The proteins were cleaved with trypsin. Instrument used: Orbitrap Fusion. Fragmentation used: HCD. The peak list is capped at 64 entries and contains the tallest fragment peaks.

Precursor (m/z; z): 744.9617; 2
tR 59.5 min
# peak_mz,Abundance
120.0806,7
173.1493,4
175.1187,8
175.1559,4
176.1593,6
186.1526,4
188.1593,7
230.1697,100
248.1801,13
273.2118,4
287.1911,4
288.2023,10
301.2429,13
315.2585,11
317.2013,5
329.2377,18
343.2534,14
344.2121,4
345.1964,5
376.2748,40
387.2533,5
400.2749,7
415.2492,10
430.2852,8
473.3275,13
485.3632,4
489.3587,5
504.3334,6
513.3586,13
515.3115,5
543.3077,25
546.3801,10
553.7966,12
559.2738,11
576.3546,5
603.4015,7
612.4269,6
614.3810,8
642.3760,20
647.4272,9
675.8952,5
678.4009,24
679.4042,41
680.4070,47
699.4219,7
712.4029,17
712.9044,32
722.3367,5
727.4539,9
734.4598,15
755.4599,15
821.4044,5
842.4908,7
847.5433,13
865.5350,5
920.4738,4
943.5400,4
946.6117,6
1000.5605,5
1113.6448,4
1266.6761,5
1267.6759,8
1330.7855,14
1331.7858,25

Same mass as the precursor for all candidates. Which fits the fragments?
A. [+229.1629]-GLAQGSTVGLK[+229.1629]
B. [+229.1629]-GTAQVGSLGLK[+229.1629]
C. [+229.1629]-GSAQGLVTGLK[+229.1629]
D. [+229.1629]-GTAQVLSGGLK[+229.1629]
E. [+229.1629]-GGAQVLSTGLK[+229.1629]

E ([+229.1629]-GGAQVLSTGLK[+229.1629]).

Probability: 0.99
Matched peaks: whole tag (230.1697) | b1 (287.1911) | b2 (344.2121) | y1 (376.2748) | a3 (387.2533) | b3 (415.2492) | y2 (489.3587) | a4 (515.3115) | b4 (543.3077) | y3 (546.3801) | a5 (614.3810) | b5 (642.3760) | y4 (647.4272) | y5 (734.4598) | b6 (755.4599) | b7 (842.4908) | y6 (847.5433) | b8 (943.5400) | y7 (946.6117) | b9 (1000.5605) | b10 (1113.6448)